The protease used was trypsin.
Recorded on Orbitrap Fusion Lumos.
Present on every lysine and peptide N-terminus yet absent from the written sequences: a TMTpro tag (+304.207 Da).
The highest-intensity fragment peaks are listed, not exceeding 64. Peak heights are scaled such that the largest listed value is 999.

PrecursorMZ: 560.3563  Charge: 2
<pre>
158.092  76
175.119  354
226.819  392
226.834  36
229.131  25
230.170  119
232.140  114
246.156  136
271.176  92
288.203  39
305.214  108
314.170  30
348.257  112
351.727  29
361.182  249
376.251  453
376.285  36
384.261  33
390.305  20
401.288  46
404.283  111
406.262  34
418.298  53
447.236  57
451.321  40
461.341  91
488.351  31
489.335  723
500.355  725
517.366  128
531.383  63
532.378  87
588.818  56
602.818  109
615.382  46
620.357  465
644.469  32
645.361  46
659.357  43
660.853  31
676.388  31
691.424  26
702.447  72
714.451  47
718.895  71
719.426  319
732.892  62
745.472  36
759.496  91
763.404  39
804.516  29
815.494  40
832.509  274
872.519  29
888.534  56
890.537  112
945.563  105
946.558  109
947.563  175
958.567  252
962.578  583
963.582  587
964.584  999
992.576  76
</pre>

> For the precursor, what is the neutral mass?
1118.698 Da, where the mass equals 2 times (m/z − 1.00728).

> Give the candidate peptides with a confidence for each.
TVDVLIR 99%

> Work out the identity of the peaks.
- y1-NH3+, 158.09
- y1+, 175.12
- y2-NH3+, 271.18
- y2+, 288.20
- cleaved tag, 305.21
- internal-VDV, 314.17
- y3-NH3+, 384.26
- y3+, 401.29
- b1+, 406.26
- y4+, 500.36
- y5+, 615.38
- b3+, 620.36
- y6+, 714.45
- b4+, 719.43
- a5+, 804.52
- b5+, 832.51
Further peaks fit a co-eluting peptide: LLLDEGR, charge 2, m/z 560.34; its peaks: y2+ 232.14, y3+ 361.18, b2+ 531.38, b3+ 644.47, b4+ 759.50, b5+ 888.53, b6+ 945.56